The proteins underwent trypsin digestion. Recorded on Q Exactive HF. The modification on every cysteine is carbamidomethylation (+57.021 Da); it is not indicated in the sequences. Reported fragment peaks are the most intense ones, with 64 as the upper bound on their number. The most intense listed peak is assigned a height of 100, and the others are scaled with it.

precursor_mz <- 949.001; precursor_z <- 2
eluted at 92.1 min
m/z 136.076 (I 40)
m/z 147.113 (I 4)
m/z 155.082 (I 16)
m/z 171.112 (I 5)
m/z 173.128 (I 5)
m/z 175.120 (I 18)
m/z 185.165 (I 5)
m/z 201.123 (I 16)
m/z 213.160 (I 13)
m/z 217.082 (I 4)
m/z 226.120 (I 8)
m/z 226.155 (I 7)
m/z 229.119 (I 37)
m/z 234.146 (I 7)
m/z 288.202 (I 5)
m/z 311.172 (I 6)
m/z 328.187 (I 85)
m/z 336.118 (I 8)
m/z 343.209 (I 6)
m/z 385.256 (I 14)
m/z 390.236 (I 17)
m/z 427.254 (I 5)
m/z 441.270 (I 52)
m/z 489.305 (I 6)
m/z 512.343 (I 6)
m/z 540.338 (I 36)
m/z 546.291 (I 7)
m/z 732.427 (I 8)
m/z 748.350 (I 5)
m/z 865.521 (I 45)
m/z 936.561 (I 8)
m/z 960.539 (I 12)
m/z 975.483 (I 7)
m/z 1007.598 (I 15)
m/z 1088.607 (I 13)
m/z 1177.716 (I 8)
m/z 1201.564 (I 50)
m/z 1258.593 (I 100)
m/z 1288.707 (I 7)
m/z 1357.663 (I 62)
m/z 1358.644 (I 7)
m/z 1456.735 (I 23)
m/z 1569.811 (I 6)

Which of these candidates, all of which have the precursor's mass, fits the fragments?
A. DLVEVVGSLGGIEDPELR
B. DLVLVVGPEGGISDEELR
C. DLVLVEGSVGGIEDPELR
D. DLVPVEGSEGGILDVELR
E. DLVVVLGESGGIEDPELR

B (DLVLVVGPEGGISDEELR). Matches among the b and y ions: 5 for A, 14 for B, 9 for C, 5 for D and 8 for E.

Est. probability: 0.99
What each peak is: 175.120 y1; 288.202 y2; 546.291 y4; 748.350 y6; 975.483 y9; 1201.564 y11; 1258.593 y12; 1357.663 y13; 1456.735 y14; 1569.811 y15; 229.119 b2; 328.187 b3; 441.270 b4; 540.338 b5; 201.123 a2; 512.343 a5; 155.082 internal-GP; 171.112 internal-GI; 185.165 internal-LV-CO; 213.160 internal-LV